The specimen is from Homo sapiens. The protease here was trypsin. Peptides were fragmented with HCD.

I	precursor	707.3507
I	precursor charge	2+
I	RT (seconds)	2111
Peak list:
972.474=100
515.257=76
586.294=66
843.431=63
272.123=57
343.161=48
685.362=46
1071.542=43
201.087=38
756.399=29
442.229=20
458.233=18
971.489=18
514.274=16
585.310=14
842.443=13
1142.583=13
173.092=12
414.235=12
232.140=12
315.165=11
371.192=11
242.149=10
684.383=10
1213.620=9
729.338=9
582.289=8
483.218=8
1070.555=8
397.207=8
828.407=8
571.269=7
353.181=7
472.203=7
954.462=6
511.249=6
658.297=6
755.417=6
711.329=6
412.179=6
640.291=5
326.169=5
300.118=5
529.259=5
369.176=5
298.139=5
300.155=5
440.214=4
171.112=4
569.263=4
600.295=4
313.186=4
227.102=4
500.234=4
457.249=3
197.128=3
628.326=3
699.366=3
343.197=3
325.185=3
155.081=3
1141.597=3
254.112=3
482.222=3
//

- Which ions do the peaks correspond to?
  232.14 y2, 458.23 y4, 515.26 y5, 586.29 y6, 685.36 y7, 756.40 y8, 843.43 y9, 972.47 y10, 1071.54 y11, 1142.58 y12, 1213.62 y13, 201.09 b2, 272.12 b3, 343.16 b4, 442.23 b5, 571.27 b6, 658.30 b7, 729.34 b8, 828.41 b9, 569.26 y6-NH3, 954.46 y10-H2O, 254.11 b3-H2O, 640.29 b7-H2O, 711.33 b8-H2O, 173.09 a2, 315.17 a4, 414.24 a5, 155.08 int(GP), 171.11 int(AV), 227.10 int(PQ(deam)), 242.15 int(AAV), 300.16 int(AVE), 325.19 int(VAGP), 371.19 int(EAAV)

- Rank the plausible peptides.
  AEAAVESAVAGPQ(deam)GR
ID confidence: 0.99
Other possibilities: none found

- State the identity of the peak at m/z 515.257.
  m/z: 515.257 | Ion: y5 | Description: the last 5 residues (GPQGR), charge 1+

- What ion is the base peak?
  Ion: y10. m/z: 972.474. Corresponds to the last 10 residues (ESAVAGPQGR), charge 1+.

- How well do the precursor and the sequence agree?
  The theoretical m/z is 707.3521, which gives an error of -1.9 ppm.